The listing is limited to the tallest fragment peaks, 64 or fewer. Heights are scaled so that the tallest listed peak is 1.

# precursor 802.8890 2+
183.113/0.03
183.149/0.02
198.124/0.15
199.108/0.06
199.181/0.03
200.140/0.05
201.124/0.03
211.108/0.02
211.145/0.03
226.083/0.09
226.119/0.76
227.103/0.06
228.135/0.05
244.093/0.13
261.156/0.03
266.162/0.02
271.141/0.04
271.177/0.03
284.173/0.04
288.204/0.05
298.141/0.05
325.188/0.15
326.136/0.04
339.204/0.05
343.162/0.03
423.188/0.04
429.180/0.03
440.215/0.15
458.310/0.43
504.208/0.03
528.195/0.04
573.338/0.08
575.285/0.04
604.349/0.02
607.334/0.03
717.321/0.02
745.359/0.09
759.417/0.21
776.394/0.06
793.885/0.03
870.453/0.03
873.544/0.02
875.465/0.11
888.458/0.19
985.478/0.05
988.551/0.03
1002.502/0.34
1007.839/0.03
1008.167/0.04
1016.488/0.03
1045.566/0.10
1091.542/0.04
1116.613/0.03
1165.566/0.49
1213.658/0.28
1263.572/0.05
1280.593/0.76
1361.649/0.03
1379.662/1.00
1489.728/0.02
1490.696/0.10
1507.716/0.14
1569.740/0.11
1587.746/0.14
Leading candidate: PQVDYNEWDGLLR (prob. 0.99)
Theoretical neutral mass: 1603.7631 Da
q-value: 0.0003
Residues the ladder does not order: G10-L11, L12-R13
Peak identities:
183.113/0.03 = ?
183.149/0.02 = ?
198.124/0.15 = a2
199.108/0.06 = ?
199.181/0.03 = ?
200.140/0.05 = internal-QV-28
201.124/0.03 = ?
211.108/0.02 = ?
211.145/0.03 = ?
226.083/0.09 = internal-NE-18
226.119/0.76 = b2
227.103/0.06 = ?
228.135/0.05 = internal-QV
244.093/0.13 = internal-NE
261.156/0.03 = ?
266.162/0.02 = ?
271.141/0.04 = ?
271.177/0.03 = y2-17
284.173/0.04 = ?
288.204/0.05 = y2
298.141/0.05 = ?
325.188/0.15 = b3
326.136/0.04 = ?
339.204/0.05 = ?
343.162/0.03 = internal-QVD
423.188/0.04 = b4-17
429.180/0.03 = ?
440.215/0.15 = b4
458.310/0.43 = y4
504.208/0.03 = ?
528.195/0.04 = ?
573.338/0.08 = y5
575.285/0.04 = ?
604.349/0.02 = ?
607.334/0.03 = ?
717.321/0.02 = b6
745.359/0.09 = y12-18(2+)
759.417/0.21 = y6
776.394/0.06 = ?
793.885/0.03 = parent-18(2+)
870.453/0.03 = y7-18
873.544/0.02 = ?
875.465/0.11 = ?
888.458/0.19 = y7
985.478/0.05 = y8-17
988.551/0.03 = ?
1002.502/0.34 = y8
1007.839/0.03 = ?
1008.167/0.04 = ?
1016.488/0.03 = ?
1045.566/0.10 = ?
1091.542/0.04 = ?
1116.613/0.03 = ?
1165.566/0.49 = y9
1213.658/0.28 = ?
1263.572/0.05 = y10-17
1280.593/0.76 = y10
1361.649/0.03 = y11-18
1379.662/1.00 = y11
1489.728/0.02 = ?
1490.696/0.10 = y12-17
1507.716/0.14 = y12
1569.740/0.11 = ?
1587.746/0.14 = ?

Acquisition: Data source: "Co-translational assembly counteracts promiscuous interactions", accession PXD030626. The sample was taken from Saccharomyces cerevisiae. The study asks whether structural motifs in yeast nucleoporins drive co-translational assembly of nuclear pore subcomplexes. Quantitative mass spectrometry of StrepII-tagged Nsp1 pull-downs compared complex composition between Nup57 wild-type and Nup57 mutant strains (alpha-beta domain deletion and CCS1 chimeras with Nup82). Protease for the digest: trypsin. Measurements were performed with Orbitrap Fusion Lumos as the instrument. Fragment m/z values are singly charged equivalents where a charge could be assigned, and as recorded otherwise.